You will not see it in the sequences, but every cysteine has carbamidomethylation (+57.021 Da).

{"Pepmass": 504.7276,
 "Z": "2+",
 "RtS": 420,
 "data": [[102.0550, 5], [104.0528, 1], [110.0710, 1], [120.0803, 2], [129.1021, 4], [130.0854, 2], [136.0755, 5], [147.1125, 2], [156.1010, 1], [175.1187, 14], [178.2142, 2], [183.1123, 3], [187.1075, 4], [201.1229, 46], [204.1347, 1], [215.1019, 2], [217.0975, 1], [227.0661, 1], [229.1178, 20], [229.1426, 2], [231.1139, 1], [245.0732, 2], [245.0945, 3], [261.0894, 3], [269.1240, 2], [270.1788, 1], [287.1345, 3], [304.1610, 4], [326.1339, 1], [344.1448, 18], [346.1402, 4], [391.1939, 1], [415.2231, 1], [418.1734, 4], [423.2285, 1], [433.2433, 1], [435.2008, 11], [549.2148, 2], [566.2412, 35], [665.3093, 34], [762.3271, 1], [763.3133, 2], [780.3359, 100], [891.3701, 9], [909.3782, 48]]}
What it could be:
1. VEDVMMER [99%]
Modified residues: none; Molecular formula: C40H69N11O15S2; Error: -0.9 ppm; Matched intensity: 90%; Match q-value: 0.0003; Precursor neutral mass: 1007.441 Da; Residues the ladder does not order: none
Fragment matches: y1+ 175.12; y2+ 304.16; y3+ 435.20; y4+ 566.24; y5+ 665.31; y6+ 780.34; y7+ 909.38; b2+ 229.12; b3+ 344.14; y2-NH3+ 287.13; y3-NH3+ 418.17; y4-NH3+ 549.21; y6-H2O+ 762.33; y6-NH3+ 763.31; y7-H2O+ 891.37; b3-H2O+ 326.13; a2+ 201.12; int DV-CO 187.11; int DV 215.10; int VM 231.11; int ME 261.09; int DVM 346.14; imm(E) 102.06; imm(M) 104.05

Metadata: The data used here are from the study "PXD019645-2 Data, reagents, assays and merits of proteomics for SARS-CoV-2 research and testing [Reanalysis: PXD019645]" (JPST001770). The proteins were cleaved with trypsin. Run on Orbitrap Fusion Lumos.